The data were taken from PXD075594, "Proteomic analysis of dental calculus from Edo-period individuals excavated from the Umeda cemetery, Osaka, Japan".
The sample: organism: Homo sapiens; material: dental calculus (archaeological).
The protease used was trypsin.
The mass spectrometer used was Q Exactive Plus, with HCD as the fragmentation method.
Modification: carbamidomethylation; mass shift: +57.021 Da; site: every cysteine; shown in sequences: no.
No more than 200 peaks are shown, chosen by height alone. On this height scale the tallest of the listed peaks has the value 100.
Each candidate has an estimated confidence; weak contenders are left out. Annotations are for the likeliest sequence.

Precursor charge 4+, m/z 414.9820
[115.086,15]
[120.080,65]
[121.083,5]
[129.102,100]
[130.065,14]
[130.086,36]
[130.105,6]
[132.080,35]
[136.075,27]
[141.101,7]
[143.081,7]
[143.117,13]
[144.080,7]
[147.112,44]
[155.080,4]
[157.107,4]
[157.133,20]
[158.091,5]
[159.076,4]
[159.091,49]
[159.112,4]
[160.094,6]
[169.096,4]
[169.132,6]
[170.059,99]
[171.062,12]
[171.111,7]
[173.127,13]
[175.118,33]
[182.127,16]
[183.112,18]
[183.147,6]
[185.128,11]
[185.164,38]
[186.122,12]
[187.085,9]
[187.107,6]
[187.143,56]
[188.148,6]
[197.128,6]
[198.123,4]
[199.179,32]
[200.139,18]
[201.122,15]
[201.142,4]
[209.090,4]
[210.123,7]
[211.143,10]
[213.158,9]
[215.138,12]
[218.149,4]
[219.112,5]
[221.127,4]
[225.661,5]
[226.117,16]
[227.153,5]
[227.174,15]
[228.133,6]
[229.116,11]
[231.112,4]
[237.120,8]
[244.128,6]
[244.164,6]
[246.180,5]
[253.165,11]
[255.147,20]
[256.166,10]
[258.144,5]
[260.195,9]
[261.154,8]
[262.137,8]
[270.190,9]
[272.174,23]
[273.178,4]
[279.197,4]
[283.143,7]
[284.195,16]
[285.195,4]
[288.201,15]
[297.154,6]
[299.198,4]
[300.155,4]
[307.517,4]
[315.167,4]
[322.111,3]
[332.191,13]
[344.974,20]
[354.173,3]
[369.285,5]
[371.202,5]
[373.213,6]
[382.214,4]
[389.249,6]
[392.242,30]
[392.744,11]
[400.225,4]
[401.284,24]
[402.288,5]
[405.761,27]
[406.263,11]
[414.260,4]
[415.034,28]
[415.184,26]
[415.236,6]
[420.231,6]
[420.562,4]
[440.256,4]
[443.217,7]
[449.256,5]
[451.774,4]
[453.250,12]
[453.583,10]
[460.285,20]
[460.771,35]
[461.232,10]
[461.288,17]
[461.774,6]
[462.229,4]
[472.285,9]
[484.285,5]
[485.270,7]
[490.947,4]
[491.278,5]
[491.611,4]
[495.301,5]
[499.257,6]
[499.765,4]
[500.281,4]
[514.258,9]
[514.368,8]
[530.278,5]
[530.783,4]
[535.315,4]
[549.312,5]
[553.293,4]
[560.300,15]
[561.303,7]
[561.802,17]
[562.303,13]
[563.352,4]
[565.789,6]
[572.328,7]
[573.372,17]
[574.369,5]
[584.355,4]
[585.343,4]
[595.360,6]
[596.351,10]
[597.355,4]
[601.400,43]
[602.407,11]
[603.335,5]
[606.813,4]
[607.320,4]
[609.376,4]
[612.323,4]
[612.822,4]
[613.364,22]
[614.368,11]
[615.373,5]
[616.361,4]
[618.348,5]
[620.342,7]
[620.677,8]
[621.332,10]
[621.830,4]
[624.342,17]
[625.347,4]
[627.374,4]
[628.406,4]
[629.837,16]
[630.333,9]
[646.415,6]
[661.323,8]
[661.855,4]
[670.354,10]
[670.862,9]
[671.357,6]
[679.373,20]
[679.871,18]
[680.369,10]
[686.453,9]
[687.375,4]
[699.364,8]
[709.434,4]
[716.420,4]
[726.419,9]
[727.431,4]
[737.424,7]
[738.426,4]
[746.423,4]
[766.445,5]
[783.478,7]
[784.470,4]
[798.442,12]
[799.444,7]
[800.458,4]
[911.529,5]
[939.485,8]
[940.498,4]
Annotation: 147.112: y1; 261.154: y2; 332.191: y3; 461.232: y4; 560.300: y5; 373.213: y7 2+; 572.328: y10 2+; 629.837: y11 2+; 420.231: y11 3+; 679.373: y12 2+; 453.250: y12 3+; 490.947: y13 3+; 514.258: b4; 670.354: b5; 549.312: b9 2+; 129.102: y1-H2O; 130.086: y1-NH3; 244.128: y2-NH3; 315.167: y3-NH3; 443.217: y4-H2O; 485.270: y9-H2O 2+; 621.332: y11-NH3 2+; 272.174: a2; 159.091: Imm-W; 130.105: y1-H2O iso1; 160.094: Imm-W iso1; 273.178: a2 iso1; 420.562: y11 3+ iso1; 453.583: y12 3+ iso1; 491.278: y13 3+ iso1; 491.611: y13 3+ iso2; 561.303: y5 iso1; 621.830: y11-NH3 2+ iso1; 630.333: y11 2+ iso1; 671.357: b5 iso1; 679.871: y12 2+ iso1; 680.369: y12 2+ iso2
Hits:
- WIVDRIEGKVEANK | secure
PTMs: none
Chemical formula: C74H121N21O22
Calculated monoisotopic mass: 1655.8995 Da
Mass error: -0.4 ppm
Bonds covered: 11 of 13
Measured neutral mass: 1655.899 Da
Order not shown by the fragments: I6-E7, G8-K9